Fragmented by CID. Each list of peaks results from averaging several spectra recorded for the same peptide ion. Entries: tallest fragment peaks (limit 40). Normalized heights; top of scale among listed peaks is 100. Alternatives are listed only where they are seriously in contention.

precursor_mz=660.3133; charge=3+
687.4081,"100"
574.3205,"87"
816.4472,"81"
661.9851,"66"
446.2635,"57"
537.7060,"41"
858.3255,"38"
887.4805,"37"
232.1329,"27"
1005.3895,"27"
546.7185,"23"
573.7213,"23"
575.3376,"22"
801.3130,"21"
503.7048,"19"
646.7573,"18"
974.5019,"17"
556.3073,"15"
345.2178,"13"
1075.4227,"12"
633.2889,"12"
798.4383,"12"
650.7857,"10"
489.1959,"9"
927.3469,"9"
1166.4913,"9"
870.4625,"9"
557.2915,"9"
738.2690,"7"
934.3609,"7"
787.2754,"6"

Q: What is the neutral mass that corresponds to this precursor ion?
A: The value is 1977.918 Da, the product of (m/z − 1.00728) and 3.

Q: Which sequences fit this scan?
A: AGAAHDDYGFSAEIQTLGR 0.99

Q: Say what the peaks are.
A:
232.1329	y(2)
345.2178	y(3)
446.2635	y(4)
537.7060	b(11)-18^2
546.7185	b(11)^2
556.3073	y(5)-18
557.2915	y(5)-17
574.3205	y(5)
646.7573	b(13)^2
687.4081	y(6)
798.4383	y(7)-18
801.3130	b(8)
816.4472	y(7)
858.3255	b(9)
870.4625	y(8)-17
887.4805	y(8)
974.5019	y(9)
1005.3895	b(10)

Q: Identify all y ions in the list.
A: y2, y3, y4, y5, y6, y7, y8 and y9.